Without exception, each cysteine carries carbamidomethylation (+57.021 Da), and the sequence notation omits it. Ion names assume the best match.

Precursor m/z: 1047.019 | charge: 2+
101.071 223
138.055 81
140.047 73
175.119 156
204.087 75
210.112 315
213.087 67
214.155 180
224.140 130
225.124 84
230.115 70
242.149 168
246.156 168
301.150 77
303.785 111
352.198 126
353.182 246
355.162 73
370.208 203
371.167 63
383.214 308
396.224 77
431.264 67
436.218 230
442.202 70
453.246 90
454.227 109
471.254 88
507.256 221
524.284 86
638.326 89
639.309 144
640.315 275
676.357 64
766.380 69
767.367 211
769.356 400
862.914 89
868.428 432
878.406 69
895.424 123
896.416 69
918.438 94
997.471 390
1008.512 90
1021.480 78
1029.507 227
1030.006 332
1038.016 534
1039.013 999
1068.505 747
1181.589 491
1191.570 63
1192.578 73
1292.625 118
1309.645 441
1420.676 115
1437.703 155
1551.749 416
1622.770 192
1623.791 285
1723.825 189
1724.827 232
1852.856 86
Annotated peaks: y1 +R 175.12 | y2 +A 246.16 | y3 +H 383.21 | y5 +QE 640.32 | y6 +E 769.36 | y7 +V 868.43 | y8 +E 997.47 | y9 +A 1068.51 | y10 +L 1181.59 | y11 +Q 1309.65 | y12 +Q 1437.70 | y13 +N 1551.75 | y14 +A 1622.77 | y15 +T 1723.83 | b2 +QL 242.15 | b3 +Q 370.21 | b4 +T 471.25 | y11-NH3 1292.63 | y12-NH3 1420.68 | b2-H2O 224.14 | b2-NH3 225.12 | b3-H2O 352.20 | b3-NH3 353.18 | b4-H2O 453.25 | b4-NH3 454.23 | b5-H2O 524.28 | b6-H2O 638.33 | b6-NH3 639.31 | b7-H2O 766.38 | b7-NH3 767.37 | b8-NH3 895.42 | b9-NH3 1008.51 | a1 101.07 | a2 214.16 | p-H2O++ 1038.02 | int QT 230.12 | int QTA 301.15 | int NQQ 371.17 | int ANQQ 442.20 | y15 13C 1724.83
Sequence: QLQTANQQLAEVEQEHAR
Confidence: 0.90
Close rivals: -
Molecular formula: C86H141N29O32 | Theoretical neutral mass: 2092.0297 Da | Intensity explained: 68% | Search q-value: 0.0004 | From protein: Rootletin-like isoform X1 (LOC116290534, A0A6P8HCS5) | Protein positions: 1982-1999 | Observed mass: 2092.023 Da

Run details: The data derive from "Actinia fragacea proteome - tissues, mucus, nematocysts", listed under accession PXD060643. In terms of species, the sample is from Actinia fragacea. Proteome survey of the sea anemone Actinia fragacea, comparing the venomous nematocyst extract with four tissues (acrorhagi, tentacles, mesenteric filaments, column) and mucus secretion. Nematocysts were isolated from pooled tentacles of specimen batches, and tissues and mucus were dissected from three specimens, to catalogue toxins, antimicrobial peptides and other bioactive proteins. Conditions of this sample: extract: SDT buffer protein extract, trypsin digest. The digesting enzyme was trypsin. Measured on Q Exactive HF (HCD).